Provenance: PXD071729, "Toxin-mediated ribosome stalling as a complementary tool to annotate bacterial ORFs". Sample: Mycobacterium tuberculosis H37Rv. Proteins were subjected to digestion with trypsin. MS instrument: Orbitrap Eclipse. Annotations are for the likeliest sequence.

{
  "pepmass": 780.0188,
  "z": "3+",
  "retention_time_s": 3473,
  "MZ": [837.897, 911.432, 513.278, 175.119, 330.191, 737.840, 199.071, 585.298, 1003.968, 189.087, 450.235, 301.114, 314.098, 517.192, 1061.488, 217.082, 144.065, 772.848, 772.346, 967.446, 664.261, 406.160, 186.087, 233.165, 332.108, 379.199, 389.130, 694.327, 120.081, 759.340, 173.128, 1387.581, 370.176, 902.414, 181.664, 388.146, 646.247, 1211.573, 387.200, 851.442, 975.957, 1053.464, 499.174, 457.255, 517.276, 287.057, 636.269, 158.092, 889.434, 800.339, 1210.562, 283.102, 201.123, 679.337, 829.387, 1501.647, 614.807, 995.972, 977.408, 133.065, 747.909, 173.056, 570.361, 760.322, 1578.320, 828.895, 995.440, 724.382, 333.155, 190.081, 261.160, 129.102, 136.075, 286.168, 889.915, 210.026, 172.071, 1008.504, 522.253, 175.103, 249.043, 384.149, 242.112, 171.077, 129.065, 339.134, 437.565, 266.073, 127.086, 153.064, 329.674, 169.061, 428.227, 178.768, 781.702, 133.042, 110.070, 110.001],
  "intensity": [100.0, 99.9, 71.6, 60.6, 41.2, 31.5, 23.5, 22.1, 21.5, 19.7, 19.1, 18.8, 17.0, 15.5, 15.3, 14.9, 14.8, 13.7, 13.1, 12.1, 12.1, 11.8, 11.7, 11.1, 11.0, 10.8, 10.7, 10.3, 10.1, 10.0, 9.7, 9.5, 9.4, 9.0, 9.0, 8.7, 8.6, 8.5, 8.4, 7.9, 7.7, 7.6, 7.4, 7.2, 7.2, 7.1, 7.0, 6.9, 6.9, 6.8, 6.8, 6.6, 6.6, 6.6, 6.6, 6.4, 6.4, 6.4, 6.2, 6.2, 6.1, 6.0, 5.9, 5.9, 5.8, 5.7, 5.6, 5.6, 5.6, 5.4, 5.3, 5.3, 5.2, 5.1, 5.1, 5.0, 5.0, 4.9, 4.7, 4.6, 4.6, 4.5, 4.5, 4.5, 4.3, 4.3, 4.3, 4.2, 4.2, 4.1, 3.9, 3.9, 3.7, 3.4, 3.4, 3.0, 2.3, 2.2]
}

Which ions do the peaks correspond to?
y15++	837.897
y16++	911.432
y9++	513.278
y1+	175.119
y13++	737.840
b2-H2O+	199.071
y5+	585.298
y18++	1003.968
a2+	189.087
int DGQ	301.114
b3-H2O+	314.098
b5+	517.192
y19++	1061.488
b2+	217.082
y14-NH3++	772.848
y14-H2O++	772.346
b6+	664.261
int GQ	186.087
int FI-CO	233.165
b3+	332.108
b4+	389.130
y12++	694.327
F immonium	120.081
b7-H2O+	759.340
int IS-CO	173.128
y3-NH3+	370.176
y16-H2O++	902.414
b6-H2O+	646.247
y3+	387.200
b5-H2O+	499.174
y1-NH3+	158.092
int IS	201.123
y15-NH3++	829.387
int DG	173.056
b7-NH3+	760.322
y15-H2O++	828.895
y6-NH3+	724.382
int GQF	333.155
int FI	261.160
y7++	428.227
C(cam) immonium	133.042

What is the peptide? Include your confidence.
DTDGQFISSC(cam)SDAVNRPTPDR 99%